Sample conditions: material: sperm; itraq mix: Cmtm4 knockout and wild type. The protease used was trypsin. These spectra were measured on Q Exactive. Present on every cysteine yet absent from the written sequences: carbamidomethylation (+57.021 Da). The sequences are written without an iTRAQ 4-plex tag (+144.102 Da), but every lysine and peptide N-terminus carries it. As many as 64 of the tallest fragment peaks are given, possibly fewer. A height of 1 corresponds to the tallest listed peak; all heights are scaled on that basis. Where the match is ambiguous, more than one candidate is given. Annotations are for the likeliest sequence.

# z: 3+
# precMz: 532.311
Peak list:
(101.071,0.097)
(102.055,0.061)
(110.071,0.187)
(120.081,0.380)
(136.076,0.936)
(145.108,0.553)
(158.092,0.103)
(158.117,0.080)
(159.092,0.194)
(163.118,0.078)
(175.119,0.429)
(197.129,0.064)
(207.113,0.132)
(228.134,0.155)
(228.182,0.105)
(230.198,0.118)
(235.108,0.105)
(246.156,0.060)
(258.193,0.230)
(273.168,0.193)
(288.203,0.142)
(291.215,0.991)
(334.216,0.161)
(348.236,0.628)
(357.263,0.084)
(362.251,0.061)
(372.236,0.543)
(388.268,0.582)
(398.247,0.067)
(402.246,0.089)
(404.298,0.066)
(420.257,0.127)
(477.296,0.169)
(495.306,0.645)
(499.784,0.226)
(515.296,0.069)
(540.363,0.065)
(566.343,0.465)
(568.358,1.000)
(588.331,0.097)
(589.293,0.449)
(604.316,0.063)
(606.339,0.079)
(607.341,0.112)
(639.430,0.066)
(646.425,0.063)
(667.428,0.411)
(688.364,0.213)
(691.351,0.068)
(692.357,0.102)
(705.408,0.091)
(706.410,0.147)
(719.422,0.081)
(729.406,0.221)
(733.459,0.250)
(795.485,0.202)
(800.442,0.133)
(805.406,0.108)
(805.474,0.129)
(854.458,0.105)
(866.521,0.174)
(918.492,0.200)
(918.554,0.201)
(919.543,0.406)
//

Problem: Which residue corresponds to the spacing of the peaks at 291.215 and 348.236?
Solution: They sit 57.021 apart, and that matches glycine (G) (residue mass 57.021).

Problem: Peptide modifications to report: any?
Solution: No.

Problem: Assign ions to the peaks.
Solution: {"568.358": "b4", "291.215": "y1", "136.076": "imm(Y)", "495.306": "y3", "348.236": "y2", "145.108": "cleaved tag", "372.236": "b2", "566.343": "y4", "667.428": "b5", "120.081": "imm(F)", "729.406": "y5", "795.485": "b6", "273.168": "b1", "866.521": "b7", "477.296": "y3-18", "228.134": "int. VQ", "800.442": "y6", "207.113": "int. AY-28", "235.108": "int. AY", "101.071": "imm(Q)", "639.430": "a5", "540.363": "a4", "197.129": "int. VP"}

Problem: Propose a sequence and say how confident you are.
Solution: QVPVVQAYAFGK (confidence 0.99)

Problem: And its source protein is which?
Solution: 5'-nucleotidase (Nt5e, Q61503), residues 276 to 287 (not unique: other genes encoding it, 1).

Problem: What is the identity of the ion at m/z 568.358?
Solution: m/z 568.358 is assigned as b4, that is, the first 4 residues (QVPV), charge 1+.

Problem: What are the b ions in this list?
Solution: b1, b2, b4, b5, b6 and b7.

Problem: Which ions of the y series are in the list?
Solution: y1, y2, y3, y4, y5 and y6.